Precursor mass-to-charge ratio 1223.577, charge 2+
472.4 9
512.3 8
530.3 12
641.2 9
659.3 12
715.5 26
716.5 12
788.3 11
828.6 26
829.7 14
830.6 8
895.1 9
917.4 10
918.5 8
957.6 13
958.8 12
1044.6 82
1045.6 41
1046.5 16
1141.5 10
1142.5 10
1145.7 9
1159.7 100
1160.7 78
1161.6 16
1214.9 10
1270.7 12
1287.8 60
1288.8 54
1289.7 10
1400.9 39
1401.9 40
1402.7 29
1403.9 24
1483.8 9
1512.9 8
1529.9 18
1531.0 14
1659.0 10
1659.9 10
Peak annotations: 472.4 = y4, 715.5 = y6 +NE, 828.6 = y7 +I, 957.6 = y8 +E, 1044.6 = y9 +S, 1159.7 = y10 +D, 1287.8 = y11 +K, 1400.9 = y12 +L, 1529.9 = y13 +E, 1659.0 = y14 +E, 530.3 = b5, 659.3 = b6 +E, 788.3 = b7 +E, 917.4 = b8 +E, 1046.5 = b9 +E, 1402.7 = b12 +LKD, 1512.9 = y13-NH3, 512.3 = b5-H2O, 641.2 = b6-H2O, 1141.5 = b10-H2O, 1270.7 = b11-NH3 or y11-NH3, 1214.9 = p-H2O²⁺, 716.5 = y6 M+1, 829.7 = y7 M+1, 1045.6 = y9 M+1, 1160.7 = y10 M+1, 1288.8 = y11 M+1, 1401.9 = y12 M+1, 1403.9 = b12 M+1, 1531.0 = y13 M+1, 1659.9 = y14 M+1
Sequence: [Formyl]-ESGVEEEEELKDSEINEILAR (low, 60%); or ES[Formyl]GVEEEEELKDSEINEILAR (very low, 25%)
Positional isomers that this scan does not fully resolve.
From protein: Transcription regulatory protein SNF2 (SNF2, P22082)
Position in protein: 1269-1289
Taxon: Saccharomyces cerevisiae

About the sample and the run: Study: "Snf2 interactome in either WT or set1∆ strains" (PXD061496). The sample under study is from Saccharomyces cerevisiae. Sample details: material: Snf2-GFP affinity purification; extract: GFP nanobody pull-down, in-gel trypsin digest. Digestion enzyme: trypsin. Measurements were performed with Orbitrap Fusion as the instrument. MS2 resolution: low (0.5 m/z tolerance).